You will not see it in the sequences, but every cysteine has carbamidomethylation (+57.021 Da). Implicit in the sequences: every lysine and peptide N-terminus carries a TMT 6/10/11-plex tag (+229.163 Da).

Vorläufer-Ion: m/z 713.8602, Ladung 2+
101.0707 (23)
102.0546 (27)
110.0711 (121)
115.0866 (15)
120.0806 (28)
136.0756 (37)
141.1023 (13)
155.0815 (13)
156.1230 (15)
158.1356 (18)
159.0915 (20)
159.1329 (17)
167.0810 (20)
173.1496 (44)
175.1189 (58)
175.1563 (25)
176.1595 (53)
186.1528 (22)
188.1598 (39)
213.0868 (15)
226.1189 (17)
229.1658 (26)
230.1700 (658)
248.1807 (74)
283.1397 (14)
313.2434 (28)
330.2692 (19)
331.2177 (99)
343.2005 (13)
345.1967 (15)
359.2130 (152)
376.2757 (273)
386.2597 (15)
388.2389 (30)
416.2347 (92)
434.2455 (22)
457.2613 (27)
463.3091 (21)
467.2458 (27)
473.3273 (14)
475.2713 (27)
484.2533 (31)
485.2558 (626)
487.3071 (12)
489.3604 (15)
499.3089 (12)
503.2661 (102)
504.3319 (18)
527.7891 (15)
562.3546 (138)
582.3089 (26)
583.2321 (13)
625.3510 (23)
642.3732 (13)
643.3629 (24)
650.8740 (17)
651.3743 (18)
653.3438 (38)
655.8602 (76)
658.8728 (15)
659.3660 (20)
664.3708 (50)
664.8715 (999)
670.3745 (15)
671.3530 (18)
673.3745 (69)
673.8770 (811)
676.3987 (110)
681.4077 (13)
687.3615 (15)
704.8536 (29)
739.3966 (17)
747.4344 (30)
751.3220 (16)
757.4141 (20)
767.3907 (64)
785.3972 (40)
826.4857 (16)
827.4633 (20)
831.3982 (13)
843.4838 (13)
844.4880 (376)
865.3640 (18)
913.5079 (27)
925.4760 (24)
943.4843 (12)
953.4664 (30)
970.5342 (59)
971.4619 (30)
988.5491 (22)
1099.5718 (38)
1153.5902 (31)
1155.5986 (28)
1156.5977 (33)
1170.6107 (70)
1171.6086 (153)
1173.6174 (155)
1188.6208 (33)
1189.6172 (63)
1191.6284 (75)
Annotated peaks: 376.2757 (y1); 562.3546 (y2); 676.3987 (y3); 747.4344 (y4); 844.4880 (y5); 359.2130 (b1); 416.2347 (b2); 583.2321 (b3); 751.3220 (b5); 865.3640 (b6); 659.3660 (y3-NH3); 827.4633 (y5-NH3); 913.5079 (y6-H3PO4); 457.2613 (y6-H3PO4^2); 970.5342 (y7-H3PO4); 485.2558 (b3-H3PO4); 582.3089 (b4-H3PO4); 653.3438 (b5-H3PO4); 767.3907 (b6-H3PO4); 953.4664 (b7-H3PO4); 331.2177 (a1); 388.2389 (a2); 664.8715 (precursor-H3PO4^2); 704.8536 (precursor-H2O^2); 283.1397 (internal PAN); 102.0546 (imm(E)); 159.0915 (imm(W)); 230.1700 (intact tag)
Sequences that fit:
1) EGS(ph)PANWK | 0.99
PTMs: phosphorylation on S3
Elemental formula: C55[13C]8H98N13[15N]2O20P
Calculated mass: 1425.7059 Da
Intensity explained: 56%
Cleavages seen: 7 of 7
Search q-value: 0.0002
Observed mass: 1425.706 Da
Order not shown by the fragments: none

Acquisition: Sample origin: Rattus norvegicus. Conditions of this sample: strain: INS-1E; material: cell lysate; medium: Krebs-Ringer bicarbonate HEPES buffer; extract: TiO2 phosphopeptide-enriched; multiplexed conditions: high glucose 16.7 mM and low glucose 2.5 mM at 5, 30 and 60 min. The protein sample was treated with trypsin for digestion. Acquired on LTQ Orbitrap Elite.